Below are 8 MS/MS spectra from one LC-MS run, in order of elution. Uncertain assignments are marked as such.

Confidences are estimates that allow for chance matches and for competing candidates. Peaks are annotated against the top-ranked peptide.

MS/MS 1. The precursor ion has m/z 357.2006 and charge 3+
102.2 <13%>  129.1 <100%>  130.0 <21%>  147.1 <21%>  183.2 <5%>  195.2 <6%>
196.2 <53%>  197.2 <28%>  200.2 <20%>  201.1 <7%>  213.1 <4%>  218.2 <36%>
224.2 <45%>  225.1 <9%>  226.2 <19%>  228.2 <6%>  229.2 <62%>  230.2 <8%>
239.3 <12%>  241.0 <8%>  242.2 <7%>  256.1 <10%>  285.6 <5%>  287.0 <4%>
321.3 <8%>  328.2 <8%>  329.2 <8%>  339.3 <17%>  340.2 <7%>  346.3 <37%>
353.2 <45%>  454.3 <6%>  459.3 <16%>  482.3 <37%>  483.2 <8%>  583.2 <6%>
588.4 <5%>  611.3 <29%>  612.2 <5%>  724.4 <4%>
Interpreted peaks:
- y1, 147.1
- y2, 218.2
- y3, 346.3
- y4, 459.3
- y5 2+, 285.6
- b5, 611.3
- b6, 724.4
- y1-H2O, 129.1
- y2-H2O, 200.2
- y3-H2O, 328.2
- b2-H2O, 224.2
- b3-H2O, 353.2
- b4-H2O, 482.3
- b4-H2O 13C, 483.2
- b5 13C, 612.2
Best hit: QLEEE(-18.01)IKAK
Confidence: more likely than not, 65%
Lower-ranked matches: QLEE(-18.01)EIKAK (less likely, 10%); QLE(-18.01)EEIKAK (less likely, 10%)

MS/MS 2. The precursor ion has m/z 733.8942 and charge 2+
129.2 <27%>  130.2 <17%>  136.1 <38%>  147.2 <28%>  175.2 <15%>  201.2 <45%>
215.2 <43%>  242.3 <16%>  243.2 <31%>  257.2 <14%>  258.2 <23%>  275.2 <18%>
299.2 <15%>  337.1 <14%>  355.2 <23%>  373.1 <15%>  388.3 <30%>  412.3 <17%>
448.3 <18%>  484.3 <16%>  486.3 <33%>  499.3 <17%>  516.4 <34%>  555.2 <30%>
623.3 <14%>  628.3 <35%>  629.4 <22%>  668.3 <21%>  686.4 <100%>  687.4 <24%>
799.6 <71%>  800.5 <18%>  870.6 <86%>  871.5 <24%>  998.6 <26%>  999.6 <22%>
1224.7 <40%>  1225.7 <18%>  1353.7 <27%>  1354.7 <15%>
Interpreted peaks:
- y1, 147.2
- y2, 275.2
- y3, 388.3
- y4, 516.4
- y5, 629.4
- y6, 686.4
- y7, 799.6
- y8, 870.6
- y9, 998.6
- y11, 1224.7
- y12, 1353.7
- b2, 243.2
- b6, 668.3
- y1-H2O, 129.2
- y2-H2O, 257.2
- y2-NH3, 258.2
- y4-NH3, 499.3
- a2, 215.2
- y6 13C, 687.4
- y7 13C, 800.5
- y8 13C, 871.5
- y11 13C, 1225.7
- y12 13C, 1354.7
Best hit: IED(-18.01)EQALGIQLQK
Confidence: about even, 60%
Lower-ranked matches: IEDE(-18.01)QALGIQLQK (less likely, 30%)
Protein's organism: Homo sapiens

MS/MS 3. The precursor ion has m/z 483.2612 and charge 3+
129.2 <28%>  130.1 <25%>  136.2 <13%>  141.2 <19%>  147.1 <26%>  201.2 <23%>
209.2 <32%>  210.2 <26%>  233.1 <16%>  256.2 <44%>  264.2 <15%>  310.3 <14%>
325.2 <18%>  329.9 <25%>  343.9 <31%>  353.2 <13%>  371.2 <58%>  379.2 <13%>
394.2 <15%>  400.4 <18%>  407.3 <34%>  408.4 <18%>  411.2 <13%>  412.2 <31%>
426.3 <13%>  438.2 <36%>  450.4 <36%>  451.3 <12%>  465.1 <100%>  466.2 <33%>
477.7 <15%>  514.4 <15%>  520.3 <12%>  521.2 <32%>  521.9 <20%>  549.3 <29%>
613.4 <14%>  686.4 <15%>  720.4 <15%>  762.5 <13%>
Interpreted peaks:
- y1, 147.1
- y2, 310.3
- y3, 407.3
- y4, 520.3
- y5 2+, 325.2
- y6, 762.5
- y7 2+, 450.4
- b5, 549.3
- b6, 686.4
- b6 2+, 343.9
- b7 2+, 400.4
- b8 2+, 465.1
- b9 2+, 521.2
- y1-H2O, 129.2
- precursor-H2O 3+, 477.7
- imm Y, 136.2
Best hit: (+27.99)-IGHNVHLELPYK
Confidence: more likely than not, 75%
Lower-ranked matches: another sequence or form (less likely, 25%)

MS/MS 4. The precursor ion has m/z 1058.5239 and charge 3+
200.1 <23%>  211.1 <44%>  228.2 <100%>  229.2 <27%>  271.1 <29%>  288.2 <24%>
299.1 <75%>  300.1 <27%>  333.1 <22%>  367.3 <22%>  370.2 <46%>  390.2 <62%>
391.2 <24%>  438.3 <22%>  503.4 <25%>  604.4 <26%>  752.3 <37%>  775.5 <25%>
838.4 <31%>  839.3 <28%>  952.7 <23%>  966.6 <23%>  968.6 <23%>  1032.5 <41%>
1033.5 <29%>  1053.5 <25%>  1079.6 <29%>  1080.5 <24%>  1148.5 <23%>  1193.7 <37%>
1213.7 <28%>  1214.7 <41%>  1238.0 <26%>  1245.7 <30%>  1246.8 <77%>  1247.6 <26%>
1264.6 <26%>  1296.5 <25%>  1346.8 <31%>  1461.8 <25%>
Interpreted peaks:
- y2, 333.1
- y3, 390.2
- y4, 503.4
- y5, 604.4
- y7, 838.4
- y9, 1032.5
- b2, 228.2
- b3, 299.1
- b4, 370.2
- b12, 1264.6
- b2-NH3, 211.1
- a2, 200.1
- a3, 271.1
- y9 13C, 1033.5
Best hit: VQAALTVPSHPYGITLLNC(+47.98)DGHSM(+15.99)TLGWK
Confidence: less likely, 35%
Lower-ranked matches: another sequence or form (more likely than not, 65%)

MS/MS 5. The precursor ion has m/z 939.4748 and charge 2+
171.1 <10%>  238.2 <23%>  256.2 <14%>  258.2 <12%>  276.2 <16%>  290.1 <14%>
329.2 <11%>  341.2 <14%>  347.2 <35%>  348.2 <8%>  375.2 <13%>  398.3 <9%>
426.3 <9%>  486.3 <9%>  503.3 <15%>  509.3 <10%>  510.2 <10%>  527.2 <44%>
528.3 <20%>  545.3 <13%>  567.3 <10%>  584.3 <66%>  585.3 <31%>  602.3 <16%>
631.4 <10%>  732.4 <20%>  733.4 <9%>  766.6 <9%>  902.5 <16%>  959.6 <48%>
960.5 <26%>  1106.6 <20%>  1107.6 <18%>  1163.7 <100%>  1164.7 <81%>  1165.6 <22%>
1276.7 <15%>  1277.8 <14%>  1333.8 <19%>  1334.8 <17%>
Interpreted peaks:
- y2, 276.2
- y3, 375.2
- y4, 503.3
- y5, 631.4
- y6, 732.4
- y8, 902.5
- y9, 959.6
- y10, 1106.6
- y11, 1163.7
- y12, 1276.7
- y13, 1333.8
- y15 2+, 766.6
- b2, 290.1
- b3, 347.2
- b5, 545.3
- b6, 602.3
- y2-H2O, 258.2
- y4-NH3, 486.3
- b3-H2O, 329.2
- b4-H2O, 426.3
- b5-H2O, 527.2
- b6-H2O, 584.3
- b6-H2O 13C, 585.3
- y6 13C, 733.4
- y9 13C, 960.5
- y10 13C, 1107.6
- y11 13C, 1164.7
- y12 13C, 1277.8
- y13 13C, 1334.8
Best hit: (+27.99)-NFGPTGIGFGGLTQQVEK
Confidence: highly likely, 85%
Lower-ranked matches: another sequence or form (less likely, 15%)
Intensity explained: 83%
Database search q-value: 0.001
Protein's organism: Homo sapiens

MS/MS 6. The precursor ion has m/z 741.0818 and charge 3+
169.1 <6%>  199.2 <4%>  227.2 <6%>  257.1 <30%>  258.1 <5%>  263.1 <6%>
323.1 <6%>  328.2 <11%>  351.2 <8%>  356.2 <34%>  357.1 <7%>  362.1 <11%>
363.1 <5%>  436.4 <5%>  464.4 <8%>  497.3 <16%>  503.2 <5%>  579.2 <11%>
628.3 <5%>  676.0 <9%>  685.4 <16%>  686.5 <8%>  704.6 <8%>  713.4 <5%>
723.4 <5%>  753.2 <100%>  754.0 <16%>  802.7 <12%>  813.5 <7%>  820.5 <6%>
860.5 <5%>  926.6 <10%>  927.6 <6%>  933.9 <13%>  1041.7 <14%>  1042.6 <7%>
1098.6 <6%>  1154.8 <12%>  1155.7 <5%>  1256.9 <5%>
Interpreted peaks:
- y6, 685.4
- y7, 813.5
- y8, 926.6
- y9, 1041.7
- y10, 1154.8
- y12 2+, 676.0
- y13 2+, 704.6
- y14 2+, 753.2
- y15 2+, 802.7
- y17 2+, 933.9
- b2, 257.1
- b3, 356.2
- b4, 503.2
- a3, 328.2
- b3 13C, 357.1
- y6 13C, 686.5
- y8 13C, 927.6
- y9 13C, 1042.6
- y10 13C, 1155.7
Best hit: (+27.99)-VEVFDVPGPVLDLKPVVTNR
Confidence: highly likely, 85%
Lower-ranked matches: another sequence or form (less likely, 15%)
Intensity explained: 68%
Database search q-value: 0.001
Protein's organism: Homo sapiens

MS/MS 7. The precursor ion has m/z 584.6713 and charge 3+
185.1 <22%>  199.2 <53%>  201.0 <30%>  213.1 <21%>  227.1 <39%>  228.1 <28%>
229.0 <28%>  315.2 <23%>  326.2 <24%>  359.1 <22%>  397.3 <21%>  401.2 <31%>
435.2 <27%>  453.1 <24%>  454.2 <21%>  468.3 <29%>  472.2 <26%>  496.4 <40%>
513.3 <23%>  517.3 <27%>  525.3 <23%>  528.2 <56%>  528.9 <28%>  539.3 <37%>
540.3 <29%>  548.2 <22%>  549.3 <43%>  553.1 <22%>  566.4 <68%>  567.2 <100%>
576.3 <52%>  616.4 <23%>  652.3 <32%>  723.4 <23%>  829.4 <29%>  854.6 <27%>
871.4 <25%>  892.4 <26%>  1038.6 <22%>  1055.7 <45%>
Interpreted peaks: none made
Best hit: unknown

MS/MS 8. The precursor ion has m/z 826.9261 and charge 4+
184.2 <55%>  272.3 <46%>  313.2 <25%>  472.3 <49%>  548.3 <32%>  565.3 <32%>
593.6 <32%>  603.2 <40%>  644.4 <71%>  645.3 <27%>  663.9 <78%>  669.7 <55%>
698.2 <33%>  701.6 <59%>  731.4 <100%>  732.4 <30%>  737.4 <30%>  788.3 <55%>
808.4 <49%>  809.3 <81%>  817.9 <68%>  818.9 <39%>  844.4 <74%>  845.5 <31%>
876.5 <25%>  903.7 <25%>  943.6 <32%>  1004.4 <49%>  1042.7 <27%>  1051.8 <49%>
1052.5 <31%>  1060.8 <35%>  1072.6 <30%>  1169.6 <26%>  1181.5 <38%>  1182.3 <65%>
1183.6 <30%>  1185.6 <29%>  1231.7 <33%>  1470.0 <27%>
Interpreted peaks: none made
Best hit: not identified

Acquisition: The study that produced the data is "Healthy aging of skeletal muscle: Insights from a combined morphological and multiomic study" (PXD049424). The sample comes from Homo sapiens. The sample: material: skeletal muscle biopsy; clinical group: healthy (no neuromuscular disorder); extract: whole tissue protein lysate, tryptic digest. Digestion of the proteins employed trypsin. Mass spectrometer Orbitrap Fusion Lumos, fragmentation HCD. Fragment masses are of low resolution, good to about 0.5 m/z.